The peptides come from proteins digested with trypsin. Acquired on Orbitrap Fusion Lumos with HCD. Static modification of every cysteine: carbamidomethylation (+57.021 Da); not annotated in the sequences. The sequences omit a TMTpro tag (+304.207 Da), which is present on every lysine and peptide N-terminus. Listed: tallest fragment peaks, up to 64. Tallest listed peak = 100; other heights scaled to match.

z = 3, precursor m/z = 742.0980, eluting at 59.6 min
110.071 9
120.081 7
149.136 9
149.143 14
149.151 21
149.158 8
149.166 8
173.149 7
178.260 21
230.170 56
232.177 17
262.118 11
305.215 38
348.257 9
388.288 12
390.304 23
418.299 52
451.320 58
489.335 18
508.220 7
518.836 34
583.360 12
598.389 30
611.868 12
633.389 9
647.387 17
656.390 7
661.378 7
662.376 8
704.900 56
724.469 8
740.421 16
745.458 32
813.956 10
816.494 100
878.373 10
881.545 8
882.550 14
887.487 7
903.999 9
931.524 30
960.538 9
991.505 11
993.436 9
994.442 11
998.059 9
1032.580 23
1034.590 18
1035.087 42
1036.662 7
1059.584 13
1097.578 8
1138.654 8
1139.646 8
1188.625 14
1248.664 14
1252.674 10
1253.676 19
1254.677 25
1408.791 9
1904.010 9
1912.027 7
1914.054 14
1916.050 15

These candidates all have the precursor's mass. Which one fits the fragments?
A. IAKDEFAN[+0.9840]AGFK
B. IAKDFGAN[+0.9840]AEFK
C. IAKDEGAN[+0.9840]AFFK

C (IAKDEGAN[+0.9840]AFFK). Matched ions (b and y): 12 for A, 11 for B and 20 for C.

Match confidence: firm, 99%
Explained peaks:
ion	m/z
immonium F	120.081
whole tag	305.215
a1+	390.304
b1+	418.299
y1+	451.320
b2+	489.335
b4++	518.836
b5++	583.360
y2+	598.389
b6++	611.868
b7++	647.387
b8++	704.900
b9++	740.421
y3+	745.458
b10++	813.956
y4+	816.494
b11++	887.487
y11++	903.999
y5+	931.524
b4+	1036.662
y7+	1059.584
y8+	1188.625
b8+	1408.791